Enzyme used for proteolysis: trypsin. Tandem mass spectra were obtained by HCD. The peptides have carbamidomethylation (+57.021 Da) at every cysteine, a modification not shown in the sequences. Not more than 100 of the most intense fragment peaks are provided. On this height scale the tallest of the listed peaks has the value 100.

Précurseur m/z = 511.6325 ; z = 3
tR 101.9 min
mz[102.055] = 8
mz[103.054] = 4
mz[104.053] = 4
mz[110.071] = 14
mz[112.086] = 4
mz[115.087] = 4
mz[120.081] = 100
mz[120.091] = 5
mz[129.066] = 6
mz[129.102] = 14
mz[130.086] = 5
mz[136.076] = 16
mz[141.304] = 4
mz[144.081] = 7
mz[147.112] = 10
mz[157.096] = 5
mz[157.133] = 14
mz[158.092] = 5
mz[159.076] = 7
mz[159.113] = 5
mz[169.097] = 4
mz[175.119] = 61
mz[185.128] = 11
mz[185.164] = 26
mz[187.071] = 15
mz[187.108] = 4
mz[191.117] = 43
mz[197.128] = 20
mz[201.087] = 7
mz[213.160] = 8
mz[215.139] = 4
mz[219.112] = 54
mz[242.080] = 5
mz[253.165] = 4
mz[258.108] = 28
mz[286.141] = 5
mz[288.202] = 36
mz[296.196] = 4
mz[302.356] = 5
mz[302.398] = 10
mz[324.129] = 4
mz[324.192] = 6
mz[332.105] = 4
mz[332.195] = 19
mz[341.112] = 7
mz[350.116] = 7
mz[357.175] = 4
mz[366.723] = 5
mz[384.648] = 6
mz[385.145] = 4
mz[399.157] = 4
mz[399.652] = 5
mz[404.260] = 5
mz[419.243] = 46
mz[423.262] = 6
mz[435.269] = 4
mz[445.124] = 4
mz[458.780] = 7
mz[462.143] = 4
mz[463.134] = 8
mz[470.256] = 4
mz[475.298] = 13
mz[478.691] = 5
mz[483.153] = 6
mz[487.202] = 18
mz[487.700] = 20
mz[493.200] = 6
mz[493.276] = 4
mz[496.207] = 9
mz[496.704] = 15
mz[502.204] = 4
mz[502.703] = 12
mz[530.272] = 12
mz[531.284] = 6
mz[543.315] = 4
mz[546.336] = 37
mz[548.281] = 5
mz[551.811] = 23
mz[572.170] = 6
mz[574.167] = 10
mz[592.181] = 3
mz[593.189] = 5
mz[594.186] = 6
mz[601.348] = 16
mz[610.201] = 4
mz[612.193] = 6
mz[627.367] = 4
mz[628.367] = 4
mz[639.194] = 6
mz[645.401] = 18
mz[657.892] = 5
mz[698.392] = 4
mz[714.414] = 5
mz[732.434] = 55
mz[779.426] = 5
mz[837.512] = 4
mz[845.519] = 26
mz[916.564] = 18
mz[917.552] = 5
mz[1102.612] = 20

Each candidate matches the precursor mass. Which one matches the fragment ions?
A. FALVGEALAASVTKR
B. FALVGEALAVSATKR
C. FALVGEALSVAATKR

C

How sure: confident
Ion assignments: 175.119 (y1 +R); 404.260 (y3 +TK); 475.298 (y4 +A); 546.336 (y5 +A); 645.401 (y6 +V); 732.434 (y7 +S); 366.723 (y7 2+); 845.519 (y8 +L); 423.262 (y8 2+); 916.564 (y9 +A); 458.780 (y9 2+); 1102.612 (y11 +GE); 551.811 (y11 2+); 601.348 (y12 2+ +V); 657.892 (y13 2+ +L); 219.112 (b2 +FA); 332.195 (b3 +L); 158.092 (y1-NH3); 628.367 (y6-NH3); 714.414 (y7-H2O); 191.117 (a2); 129.102 (int VG-CO); 157.096 (int VG); 157.133 (int AL-CO); 159.076 (int GE-CO); 159.113 (int SV-CO); 169.097 (int SV-H2O); 185.128 (int AL); 185.164 (int LV-CO); 187.071 (int GE); 187.108 (int SV); 201.087 (int EA); 213.160 (int LV); 258.108 (int GEA); 286.141 (int VGE); 357.175 (int VGEA); 102.055 (imm. E); 112.086 (imm. R-NH3); 120.081 (imm. F)